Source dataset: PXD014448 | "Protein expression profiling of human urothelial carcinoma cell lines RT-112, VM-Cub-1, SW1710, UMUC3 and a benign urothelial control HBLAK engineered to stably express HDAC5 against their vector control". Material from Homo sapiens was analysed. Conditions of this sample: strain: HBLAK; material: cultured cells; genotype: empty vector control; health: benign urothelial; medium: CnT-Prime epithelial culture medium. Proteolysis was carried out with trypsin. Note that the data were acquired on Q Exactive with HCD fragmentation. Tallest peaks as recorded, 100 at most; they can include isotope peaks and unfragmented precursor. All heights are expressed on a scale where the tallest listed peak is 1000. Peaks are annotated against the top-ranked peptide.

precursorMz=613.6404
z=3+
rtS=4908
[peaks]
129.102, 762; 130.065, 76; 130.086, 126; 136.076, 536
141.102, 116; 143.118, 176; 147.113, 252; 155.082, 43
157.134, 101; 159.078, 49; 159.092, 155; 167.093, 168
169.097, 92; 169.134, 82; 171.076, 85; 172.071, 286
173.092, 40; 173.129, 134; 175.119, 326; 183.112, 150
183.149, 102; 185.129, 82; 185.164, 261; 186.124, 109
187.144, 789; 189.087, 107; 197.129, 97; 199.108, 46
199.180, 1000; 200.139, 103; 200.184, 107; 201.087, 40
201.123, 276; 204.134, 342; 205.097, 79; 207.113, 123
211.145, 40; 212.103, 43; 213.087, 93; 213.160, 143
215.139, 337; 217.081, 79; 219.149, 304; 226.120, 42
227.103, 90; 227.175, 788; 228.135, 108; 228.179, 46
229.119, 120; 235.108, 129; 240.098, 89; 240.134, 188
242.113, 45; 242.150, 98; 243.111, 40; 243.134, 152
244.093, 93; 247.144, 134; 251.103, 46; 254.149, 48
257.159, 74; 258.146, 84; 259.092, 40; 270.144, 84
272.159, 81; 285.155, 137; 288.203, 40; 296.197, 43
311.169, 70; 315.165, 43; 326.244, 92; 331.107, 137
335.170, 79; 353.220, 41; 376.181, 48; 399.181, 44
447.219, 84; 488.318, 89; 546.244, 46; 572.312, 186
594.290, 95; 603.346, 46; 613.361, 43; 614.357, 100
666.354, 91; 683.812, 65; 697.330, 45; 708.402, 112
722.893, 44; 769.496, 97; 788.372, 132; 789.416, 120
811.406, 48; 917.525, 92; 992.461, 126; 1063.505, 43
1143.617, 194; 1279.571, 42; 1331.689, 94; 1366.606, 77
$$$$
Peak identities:
y1 147.11
y2 204.13
y4 376.18
y5 447.22
y6 594.29
y7 788.37
y9 992.46
y10 1063.51
y12 1279.57
y13 1366.61
y13++ 683.81
b2 227.18
b3 326.24
y1-H2O 129.10
y1-NH3 130.09
y2-H2O 186.12
a2 199.18
int DAG 244.09
int GFH[Carbamidomethyl] 399.18
int GFH[Carbamidomethyl]F 546.24
a2 13C 200.18
b2 13C 228.18
Candidates, best first:
* LLVFSTDAGFH[Carbamidomethyl]FAGDGK, probability 0.90
Mods: carbamidomethylation on H11
Molecular formula: C85H123N21O25
Share of listed intensity explained: 32%
Protein match: Integrin beta-1 (ITGB1, P05556)
Residues: 273-289
Protein's organism: Homo sapiens